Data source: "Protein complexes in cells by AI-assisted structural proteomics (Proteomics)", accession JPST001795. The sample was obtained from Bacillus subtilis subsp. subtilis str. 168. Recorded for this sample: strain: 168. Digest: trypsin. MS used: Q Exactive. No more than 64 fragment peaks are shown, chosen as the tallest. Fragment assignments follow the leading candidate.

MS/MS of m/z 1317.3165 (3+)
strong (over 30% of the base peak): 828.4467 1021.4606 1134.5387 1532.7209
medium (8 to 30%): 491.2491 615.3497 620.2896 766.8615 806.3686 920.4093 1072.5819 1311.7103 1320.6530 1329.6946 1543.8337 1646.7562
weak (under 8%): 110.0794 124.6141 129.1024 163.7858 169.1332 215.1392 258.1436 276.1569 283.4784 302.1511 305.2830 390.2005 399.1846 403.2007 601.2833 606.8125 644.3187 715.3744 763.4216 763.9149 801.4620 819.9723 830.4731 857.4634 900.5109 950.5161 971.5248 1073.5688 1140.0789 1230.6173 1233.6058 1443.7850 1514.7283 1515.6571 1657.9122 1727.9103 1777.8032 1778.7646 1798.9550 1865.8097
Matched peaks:
m/z 276.1569: y2
m/z 390.2005: y3
m/z 491.2491: y4
m/z 620.2896: y5
m/z 806.3686: y6
m/z 920.4093: y7
m/z 1021.4606: y8
m/z 1134.5387: y9
m/z 1233.6058: y10
m/z 1320.6530: y11
m/z 1532.7209: y13
m/z 766.8615: y13^2+
m/z 1646.7562: y14
m/z 1777.8032: y15
m/z 644.3187: b6
m/z 715.3744: b7
m/z 828.4467: b8
m/z 1072.5819: b10
m/z 1230.6173: b12
m/z 1329.6946: b13
m/z 1543.8337: b15
m/z 950.5161: b19^2+
m/z 129.1024: y1-H2O
m/z 258.1436: y2-H2O
m/z 1514.7283: y13-H2O
m/z 606.8125: b12-H2O^2+
m/z 1311.7103: b13-H2O
m/z 763.4216: b15-H2O^2+
m/z 763.9149: b15-NH3^2+
m/z 819.9723: b16-H2O^2+
m/z 215.1392: internal-LT
m/z 302.1511: internal-PFG
m/z 399.1846: internal-PDSV
m/z 615.3497: internal-PFGTVL
Interpretation: KVTAEDALPFGTVLTLAATGSEMNPDSVITNWETNEK - 99%
Modifications: none
Theoretical neutral mass: 3948.9303 Da
Precursor mass error: -0.7 ppm
Bond coverage: 21 of 36
Source protein: Probable NADH-dependent butanol dehydrogenase 2 (yugK, O05240)
Protein positions: 124-160
Species: Bacillus subtilis